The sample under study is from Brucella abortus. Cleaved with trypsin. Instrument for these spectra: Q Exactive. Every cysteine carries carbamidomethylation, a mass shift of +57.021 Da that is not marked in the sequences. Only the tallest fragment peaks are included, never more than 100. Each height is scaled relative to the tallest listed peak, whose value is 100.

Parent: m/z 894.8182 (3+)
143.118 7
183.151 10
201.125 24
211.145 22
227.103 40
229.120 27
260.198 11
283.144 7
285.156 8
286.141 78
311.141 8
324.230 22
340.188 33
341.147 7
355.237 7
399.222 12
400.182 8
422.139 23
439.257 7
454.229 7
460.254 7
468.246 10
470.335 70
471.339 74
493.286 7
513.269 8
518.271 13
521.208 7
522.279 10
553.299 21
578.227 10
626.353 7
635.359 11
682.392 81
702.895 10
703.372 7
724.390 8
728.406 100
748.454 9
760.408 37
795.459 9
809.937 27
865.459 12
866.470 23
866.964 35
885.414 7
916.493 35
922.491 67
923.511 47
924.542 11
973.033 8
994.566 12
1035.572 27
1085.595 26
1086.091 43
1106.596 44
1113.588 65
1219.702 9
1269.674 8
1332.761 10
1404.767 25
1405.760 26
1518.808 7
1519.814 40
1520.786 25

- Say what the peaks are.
  518.271,y6+
728.406,y8+
865.459,y9+
922.491,y10+
1035.572,y11+
1106.596,y12+
1219.702,y13+
1404.767,y16+
702.895,y16++
1518.808,y17+
866.470,y19++
1085.595,y23++
229.120,b2+
286.141,b3+
399.222,b4+
513.269,b5+
201.125,a2+
285.156,internal GLN
340.188,internal PEI
341.147,internal NPE
355.237,internal IAIG
439.257,internal PEIV
454.229,internal LNPE
553.299,internal PEIVN
866.964,y19++ 13C
1086.091,y23++ 13C
1405.760,y16+ 13C

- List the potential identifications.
  DLGLNPEIVNVNGGAIAIGHPIGASGAR
Assignment confidence: 0.99
Other candidates: none

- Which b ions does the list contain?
  b2, b3, b4 and b5.

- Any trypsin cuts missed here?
  None.